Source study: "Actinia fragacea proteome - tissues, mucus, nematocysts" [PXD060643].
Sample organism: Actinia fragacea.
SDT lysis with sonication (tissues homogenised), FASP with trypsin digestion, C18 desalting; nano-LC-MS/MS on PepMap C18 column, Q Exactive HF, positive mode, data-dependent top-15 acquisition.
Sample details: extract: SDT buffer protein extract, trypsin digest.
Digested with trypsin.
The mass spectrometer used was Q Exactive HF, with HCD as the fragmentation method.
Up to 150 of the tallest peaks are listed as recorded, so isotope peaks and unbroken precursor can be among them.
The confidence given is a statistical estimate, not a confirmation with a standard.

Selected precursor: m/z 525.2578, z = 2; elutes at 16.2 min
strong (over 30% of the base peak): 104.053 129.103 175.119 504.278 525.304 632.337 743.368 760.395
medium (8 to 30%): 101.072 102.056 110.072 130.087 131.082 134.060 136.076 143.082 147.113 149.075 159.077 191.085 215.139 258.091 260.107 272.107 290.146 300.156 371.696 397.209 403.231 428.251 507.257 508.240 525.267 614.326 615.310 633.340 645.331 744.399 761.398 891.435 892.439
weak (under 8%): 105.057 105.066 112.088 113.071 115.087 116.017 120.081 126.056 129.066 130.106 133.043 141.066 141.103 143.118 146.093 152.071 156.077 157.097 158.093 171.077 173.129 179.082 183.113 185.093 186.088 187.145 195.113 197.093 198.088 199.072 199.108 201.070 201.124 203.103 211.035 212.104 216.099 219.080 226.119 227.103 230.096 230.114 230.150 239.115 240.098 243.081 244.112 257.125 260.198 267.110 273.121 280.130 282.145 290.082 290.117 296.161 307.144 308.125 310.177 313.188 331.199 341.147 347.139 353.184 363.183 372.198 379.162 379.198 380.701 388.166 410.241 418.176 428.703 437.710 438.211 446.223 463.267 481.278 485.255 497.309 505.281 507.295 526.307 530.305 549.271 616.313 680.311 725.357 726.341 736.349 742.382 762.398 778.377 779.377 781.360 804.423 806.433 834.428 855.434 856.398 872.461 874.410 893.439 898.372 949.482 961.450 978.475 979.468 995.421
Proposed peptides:
* ASMQQTIDR, probability 99%
Precursor error: +3.7 ppm
Explained intensity: 52%
Backbone bonds with an ion: 8 of 8
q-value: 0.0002
Source protein: Vinculin (LOC116293823, A0A6P8HPZ5)
Residues: 888-896
Observed mass: 1048.501 Da
Residues the ladder does not order: none
Fragment ions: 175.12 y1, 290.15 y2, 403.23 y3, 504.28 y4, 632.34 y5, 760.40 y6, 380.70 y6^2, 891.44 y7, 446.22 y7^2, 978.48 y8, 159.08 b2, 290.12 b3, 418.18 b4, 158.09 y1-NH3, 273.12 y2-NH3, 614.33 y5-H2O, 615.31 y5-NH3, 742.38 y6-H2O, 743.37 y6-NH3, 371.70 y6-H2O^2, 874.41 y7-NH3, 437.71 y7-NH3^2, 961.45 y8-NH3, 141.07 b2-H2O, 272.11 b3-H2O, 131.08 a2, 187.15 internal TI-CO, 191.09 internal SM-CO, 201.07 internal SM-H2O, 212.10 internal QT-H2O, 215.14 internal TI, 219.08 internal SM, 230.11 internal QT, 257.13 internal QQ, 260.11 internal MQ, 347.14 internal SMQ, 388.17 internal MQQ, 101.07 immonium Q, 104.05 immonium M, 112.09 immonium R-NH3, 105.06 immonium M 13C, 372.20 y6-H2O^2 13C, 438.21 y7-NH3^2 13C, 505.28 y4 13C, 616.31 y5-NH3 13C, 633.34 y5 13C, 761.40 y6 13C, 762.40 y6 13C2, 892.44 y7 13C, 893.44 y7 13C2